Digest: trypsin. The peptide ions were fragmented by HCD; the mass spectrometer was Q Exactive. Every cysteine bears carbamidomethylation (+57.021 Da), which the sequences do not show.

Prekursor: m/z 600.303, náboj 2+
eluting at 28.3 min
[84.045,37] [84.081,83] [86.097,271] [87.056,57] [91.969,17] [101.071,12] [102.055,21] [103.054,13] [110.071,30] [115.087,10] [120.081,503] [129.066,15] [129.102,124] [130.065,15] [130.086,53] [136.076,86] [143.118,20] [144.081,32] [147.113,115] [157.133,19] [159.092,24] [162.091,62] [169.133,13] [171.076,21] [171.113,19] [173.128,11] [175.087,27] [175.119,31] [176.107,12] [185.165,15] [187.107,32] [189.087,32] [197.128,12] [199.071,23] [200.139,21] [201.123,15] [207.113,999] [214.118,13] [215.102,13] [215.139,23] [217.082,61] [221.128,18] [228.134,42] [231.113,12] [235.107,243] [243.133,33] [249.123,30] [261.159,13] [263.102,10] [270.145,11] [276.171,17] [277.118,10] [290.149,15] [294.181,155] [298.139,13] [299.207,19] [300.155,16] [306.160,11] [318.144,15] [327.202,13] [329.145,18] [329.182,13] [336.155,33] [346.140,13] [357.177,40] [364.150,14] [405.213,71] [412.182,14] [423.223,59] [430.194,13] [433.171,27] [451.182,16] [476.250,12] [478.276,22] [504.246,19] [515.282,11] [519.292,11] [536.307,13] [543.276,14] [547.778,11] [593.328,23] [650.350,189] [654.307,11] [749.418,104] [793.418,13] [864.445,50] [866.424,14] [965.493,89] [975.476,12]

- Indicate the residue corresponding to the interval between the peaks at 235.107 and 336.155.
  Peak-to-peak difference 101.048; matches threonine (T), residue mass 101.048.

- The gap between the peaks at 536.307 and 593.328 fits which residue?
  Gap 57.021: glycine (G), residue mass 57.021.

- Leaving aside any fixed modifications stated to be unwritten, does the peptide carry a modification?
  Modifications to report: none.

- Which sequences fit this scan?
  1) SFTDVGGIEFK, probability 99%

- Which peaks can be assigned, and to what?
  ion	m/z
immonium E-H2O	84.045
immonium K-NH3	84.081
immonium L/I	86.097
immonium E	102.055
immonium F	120.081
y1-H2O	129.102
y1-NH3	130.086
int GI-CO	143.118
y1	147.113
int GI	171.113
int DV-CO	187.107
int TD-CO	189.087
int TD-H2O	199.071
a2	207.113
int VGG	214.118
int DV	215.102
int IE-CO	215.139
int TD	217.082
int FT-CO	221.128
int GGI	228.134
int FT-H2O	231.113
b2	235.107
int IE	243.133
int FT	249.123
y2-H2O	276.171
int EF	277.118
y2	294.181
int GIE	300.155
b3-H2O	318.144
int VGGI	327.202
int DVGG	329.145
b3	336.155
int FTD-H2O	346.140
int GGIE	357.177
int FTD	364.150
y3-H2O	405.213
y3	423.223
b4-H2O	433.171
b4	451.182
y4	536.307
y10-H2O^2	547.778
y5	593.328
y6	650.350
y7	749.418
y8	864.445
y9	965.493

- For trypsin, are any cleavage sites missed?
  Missed sites: 0.

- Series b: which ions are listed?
  b2, b3 and b4.

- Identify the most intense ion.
  m/z 207.113 is assigned as a2, that is, the first 2 residues (SF), charge 1+, minus CO.